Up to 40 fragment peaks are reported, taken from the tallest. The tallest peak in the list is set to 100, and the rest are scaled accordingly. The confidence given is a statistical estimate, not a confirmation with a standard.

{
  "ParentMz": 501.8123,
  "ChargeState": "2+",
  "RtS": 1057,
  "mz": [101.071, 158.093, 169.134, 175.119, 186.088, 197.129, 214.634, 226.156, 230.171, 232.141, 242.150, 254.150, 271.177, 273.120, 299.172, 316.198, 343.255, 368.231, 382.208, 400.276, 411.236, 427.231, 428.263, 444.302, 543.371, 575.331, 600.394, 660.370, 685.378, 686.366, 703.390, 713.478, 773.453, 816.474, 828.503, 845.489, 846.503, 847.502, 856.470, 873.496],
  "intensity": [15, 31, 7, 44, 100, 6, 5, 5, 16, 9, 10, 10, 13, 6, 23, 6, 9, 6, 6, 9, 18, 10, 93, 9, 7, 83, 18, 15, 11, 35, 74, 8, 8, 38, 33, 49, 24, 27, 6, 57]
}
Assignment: (+229.16)-LTVGLDR
Match probability: 98%
PTMs: a TMT 6/10/11-plex tag on the N-terminus; Elemental formula: C41[13C]4H80N11[15N]O13; Explained intensity: 20%; Bond coverage: 6 of 6; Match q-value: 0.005; Protein match: UDP-3-O-acyl-N-acetylglucosamine deacetylase (CHLRE_16g653350v5, A0A2K3CSZ9); Residues: 385-391; Taxon: Chlamydomonas reinhardtii; Measured neutral mass: 1001.610 Da
Peak identities:
  175.12 y_1
  828.50 b_6
  158.09 y_1-17
  600.39 b_4
  230.17 tag ion
  660.37 y_6
  343.26 b_1
  444.30 b_2
  713.48 b_5
  543.37 b_3
  273.12 y_2-17

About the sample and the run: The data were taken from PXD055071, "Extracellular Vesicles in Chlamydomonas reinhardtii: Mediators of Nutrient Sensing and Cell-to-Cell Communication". The sample was taken from Chlamydomonas reinhardtii. Recorded for this sample: material: extracellular vesicles from culture medium. Digested with trypsin. The instrument was Orbitrap Fusion, and the fragmentation method was HCD.